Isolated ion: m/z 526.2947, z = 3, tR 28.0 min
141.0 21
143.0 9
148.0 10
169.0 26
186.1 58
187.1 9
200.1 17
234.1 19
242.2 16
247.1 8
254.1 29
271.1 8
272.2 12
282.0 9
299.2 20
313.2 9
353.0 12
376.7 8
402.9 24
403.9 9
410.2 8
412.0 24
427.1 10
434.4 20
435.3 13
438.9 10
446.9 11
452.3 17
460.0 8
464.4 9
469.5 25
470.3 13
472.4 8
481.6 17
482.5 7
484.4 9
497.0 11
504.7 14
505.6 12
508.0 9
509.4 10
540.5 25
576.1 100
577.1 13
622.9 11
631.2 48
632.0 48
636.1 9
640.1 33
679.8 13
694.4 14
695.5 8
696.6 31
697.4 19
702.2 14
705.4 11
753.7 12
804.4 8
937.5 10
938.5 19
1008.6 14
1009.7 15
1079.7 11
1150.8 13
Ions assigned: y2 +SK at 234.1; y4 +SI at 434.4; y6 +FI at 694.4; y7++ +K at 412.0; y8 +D at 937.5; y8++ at 469.5; y9 +A at 1008.6; y9++ at 504.7; y10 +A at 1079.7; y10++ at 540.5; y11 +A at 1150.8; y11++ at 576.1; y12++ +Q at 640.1; y13++ +I at 696.6; y14++ +N at 753.7; b2 +AN at 186.1; b3 +I at 299.2; b4-NH3 at 410.2; a3 at 271.1; b4 or y12+++ at 427.1
First choice: ANIQAAADKFISISK
How sure: 0.99
Lower-ranked matches: n/a
PTMs: none
Chemical formula: C70H117N19O22
Mass error: +0.1 ppm
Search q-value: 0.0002
Taxon: Ruminiclostridium cellulolyticum
Measured neutral mass: 1575.862 Da
Residues the ladder does not order: F10-I11, S12-I13, S14-K15

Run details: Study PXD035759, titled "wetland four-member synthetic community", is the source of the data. The sample: organism: Ruminiclostridium cellulolyticum + Desulfovibrio vulgaris + Methanospirillum hungatei + Methanosaeta concilii; strain: H10 + Hildenborough + JF-1 + GP6; material: cells (quad-culture cell pellet); medium: modified VM medium with 10 g/L cellulose. Digestion of the proteins employed trypsin. Spectra were acquired by HCD fragmentation; the instrument was LTQ Orbitrap Elite. Fragment tolerance: 0.5 m/z.